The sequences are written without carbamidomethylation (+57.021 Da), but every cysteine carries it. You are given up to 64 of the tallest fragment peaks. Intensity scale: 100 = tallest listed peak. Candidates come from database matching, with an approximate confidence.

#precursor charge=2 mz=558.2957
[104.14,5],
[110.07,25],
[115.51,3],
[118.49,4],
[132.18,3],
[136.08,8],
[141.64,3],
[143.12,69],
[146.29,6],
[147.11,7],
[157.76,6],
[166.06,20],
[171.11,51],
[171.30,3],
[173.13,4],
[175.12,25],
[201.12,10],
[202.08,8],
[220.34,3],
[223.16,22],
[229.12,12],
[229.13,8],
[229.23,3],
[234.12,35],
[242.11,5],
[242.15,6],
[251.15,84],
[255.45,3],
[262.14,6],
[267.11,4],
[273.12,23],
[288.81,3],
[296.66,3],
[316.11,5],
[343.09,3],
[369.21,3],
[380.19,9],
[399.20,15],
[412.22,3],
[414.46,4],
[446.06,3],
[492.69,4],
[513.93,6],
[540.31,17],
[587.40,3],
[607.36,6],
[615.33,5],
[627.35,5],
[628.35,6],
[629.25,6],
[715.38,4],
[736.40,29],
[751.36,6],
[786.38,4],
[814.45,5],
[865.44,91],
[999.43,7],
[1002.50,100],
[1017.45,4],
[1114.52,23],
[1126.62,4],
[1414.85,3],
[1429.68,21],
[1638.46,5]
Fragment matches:
175.12: y1
607.36: y5
736.40: y6
865.44: y7
1002.50: y8
251.15: b2
380.19: b3
223.16: a2
267.11: int. HE
316.11: int. EEG
110.07: imm H
136.08: imm Y
Leading candidate: LHEEGVIYR
Confidence: near certain
Modifications: none
Chemical formula: C50H78N14O15
Calculated mass: 1114.5771 Da
Precursor mass error: -0.2 ppm
Explained intensity: 46%
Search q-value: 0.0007
From protein: Valine--tRNA ligase (Vars1, Q9Z1Q9)

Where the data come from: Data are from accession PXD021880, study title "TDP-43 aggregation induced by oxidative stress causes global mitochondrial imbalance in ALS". Sample source (organism): Mus musculus. Digestion enzyme: trypsin. The instrument in this experiment was Q Exactive HF. These are deconvoluted peaks, so an ion of higher charge, the precursor included, can appear at its 1+ m/z.